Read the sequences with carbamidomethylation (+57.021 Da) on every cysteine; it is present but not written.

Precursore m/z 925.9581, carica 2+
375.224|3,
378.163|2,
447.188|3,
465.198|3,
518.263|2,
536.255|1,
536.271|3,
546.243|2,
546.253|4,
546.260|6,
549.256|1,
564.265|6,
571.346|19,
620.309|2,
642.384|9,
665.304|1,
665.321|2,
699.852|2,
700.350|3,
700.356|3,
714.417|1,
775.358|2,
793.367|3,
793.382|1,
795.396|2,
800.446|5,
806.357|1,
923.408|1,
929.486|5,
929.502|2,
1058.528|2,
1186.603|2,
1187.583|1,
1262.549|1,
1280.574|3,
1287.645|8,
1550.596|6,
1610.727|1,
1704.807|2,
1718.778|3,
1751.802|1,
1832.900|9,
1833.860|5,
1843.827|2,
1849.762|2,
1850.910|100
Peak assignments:
* 375.224 = y3+
* 378.163 = b3+
* 447.188 = b4-H2O+
* 465.198 = b4+
* 536.271 = a5+
* 546.253 = b5-H2O+
* 564.265 = b5+
* 571.346 = y5+
* 642.384 = y6+
* 665.321 = b6+
* 775.358 = b7-H2O+
* 793.367 = b7+
* 800.446 = y8+
* 929.486 = y9+
* 1058.528 = y10+
* 1186.603 = y11+
* 1262.549 = b12-H2O+
* 1280.574 = b12+
* 1287.645 = y12+
* 1704.807 = b16+
* 1850.910 = precursor+
Interpretation: YVDSVTQEESAAPVEVK [almost certain, 99%]
Modified residues: none | Chemical formula: C80H127N19O31 | Precursor error: +3.8 ppm | Backbone bonds with an ion: 11 of 16 | Protein: Phage protein (A0A6M4B7L5) | Protein positions: 53-69 | Order not shown by the fragments: Y1-D3, S10-A11, P13-V14, E15-V16

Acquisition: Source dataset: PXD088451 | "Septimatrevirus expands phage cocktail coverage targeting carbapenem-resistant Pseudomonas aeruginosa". Digestion enzyme: trypsin. Measurements were performed with timsTOF HT as the instrument.